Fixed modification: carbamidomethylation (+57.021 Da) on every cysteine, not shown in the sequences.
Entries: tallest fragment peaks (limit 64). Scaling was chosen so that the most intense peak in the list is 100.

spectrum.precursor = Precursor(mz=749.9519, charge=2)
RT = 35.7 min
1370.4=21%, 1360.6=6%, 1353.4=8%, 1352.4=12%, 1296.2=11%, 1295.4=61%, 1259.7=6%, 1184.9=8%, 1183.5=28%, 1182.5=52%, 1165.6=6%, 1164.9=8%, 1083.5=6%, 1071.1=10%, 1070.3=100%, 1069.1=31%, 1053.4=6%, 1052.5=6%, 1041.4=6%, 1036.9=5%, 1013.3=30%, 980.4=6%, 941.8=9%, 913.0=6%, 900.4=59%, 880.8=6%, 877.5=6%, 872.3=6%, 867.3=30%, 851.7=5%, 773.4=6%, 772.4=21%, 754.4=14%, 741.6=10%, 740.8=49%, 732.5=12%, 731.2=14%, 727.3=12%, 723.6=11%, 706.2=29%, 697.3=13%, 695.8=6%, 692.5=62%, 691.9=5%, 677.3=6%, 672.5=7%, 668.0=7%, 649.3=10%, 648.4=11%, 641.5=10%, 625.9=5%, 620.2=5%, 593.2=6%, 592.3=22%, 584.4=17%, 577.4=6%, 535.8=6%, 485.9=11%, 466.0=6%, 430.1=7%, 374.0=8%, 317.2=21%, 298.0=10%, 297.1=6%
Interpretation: DSLLGLKENVIIGK, 0.99
Modifications: none
Calculated mass: 1497.8766 Da
Error: +8.4 ppm
Bond coverage: 10 of 13
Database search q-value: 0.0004
Protein match: DNA-directed RNA polymerase subunit beta' (rpoC, A0A2T5IJC0)
Residues: 1157-1170
Precursor neutral mass: 1497.889 Da
Order taken from the database: S2-L3, E8-V10
Peaks accounted for:
b3-H2O: 298.0
y3: 317.2
y4: 430.1
b5: 485.9
y10²⁺: 535.8
y11²⁺: 592.3
y13²⁺: 692.5
b7: 727.3
precursor-H2O²⁺: 740.8
y7: 772.4
y7 isotope: 773.4
y8: 900.4
y9: 1013.3
y10-NH3: 1053.4
b10: 1069.1
y10: 1070.3
b11: 1182.5
b12: 1295.4
b13: 1352.4
b13 isotope: 1353.4

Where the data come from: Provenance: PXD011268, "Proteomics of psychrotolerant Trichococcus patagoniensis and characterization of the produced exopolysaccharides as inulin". Source organism: Trichococcus patagoniensis. Sample details: strain: DSM 18806T; material: cells; treatment: growth at 0 °C; extract: French press lysate, in-gel tryptic digest; fraction: gel slice b. Digest: trypsin. Instrument: LTQ Orbitrap; fragmentation: CID. MS2 resolution: low (0.5 m/z tolerance).